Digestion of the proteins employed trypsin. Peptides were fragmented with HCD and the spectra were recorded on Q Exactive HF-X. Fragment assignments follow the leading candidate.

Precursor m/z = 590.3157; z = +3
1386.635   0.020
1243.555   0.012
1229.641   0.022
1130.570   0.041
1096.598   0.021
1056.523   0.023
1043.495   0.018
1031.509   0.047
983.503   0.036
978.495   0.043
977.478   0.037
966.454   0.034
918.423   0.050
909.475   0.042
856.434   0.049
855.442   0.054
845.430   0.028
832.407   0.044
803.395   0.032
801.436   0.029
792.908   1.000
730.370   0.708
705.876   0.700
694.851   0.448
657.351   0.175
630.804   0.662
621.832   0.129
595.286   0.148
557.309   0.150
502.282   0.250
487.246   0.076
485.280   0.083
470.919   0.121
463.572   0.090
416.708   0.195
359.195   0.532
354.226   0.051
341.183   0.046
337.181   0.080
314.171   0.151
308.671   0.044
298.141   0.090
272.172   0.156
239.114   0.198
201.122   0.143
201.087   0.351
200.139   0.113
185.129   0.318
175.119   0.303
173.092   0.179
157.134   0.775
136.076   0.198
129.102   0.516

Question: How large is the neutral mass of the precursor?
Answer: Neutral mass: 1767.925 Da; formula: (m/z − 1.00728) × 3.

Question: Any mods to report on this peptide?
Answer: None.

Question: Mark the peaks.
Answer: 175.119: y1 | 502.282: y4 | 801.436: y7 | 557.309: y10++ | 621.832: y11++ | 657.351: y12++ | 705.876: y13++ | 792.908: y15++ | 185.129: b2 | 359.195: b4 | 855.442: y8-NH3 | 983.503: y9-NH3 | 341.183: b4-H2O | 157.134: a2 | 173.092: int(AE-CO) | 201.087: int(AE) | 201.122: int(LS) | 298.141: int(PAE) | 314.171: int(AEL)

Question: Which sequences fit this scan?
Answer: ALSSPAELQAAIDGNRR (confidence 99%)

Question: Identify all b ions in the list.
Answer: b2 and b4.

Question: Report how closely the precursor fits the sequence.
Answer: Calculated m/z: 590.3149; error: +1.4 ppm.

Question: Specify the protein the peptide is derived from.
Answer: AT-rich interactive domain-containing protein 3B (Arid3b, Q9Z1N7), residues 306 to 322.

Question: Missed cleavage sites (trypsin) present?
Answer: Yes; the enzyme missed 1, after R16.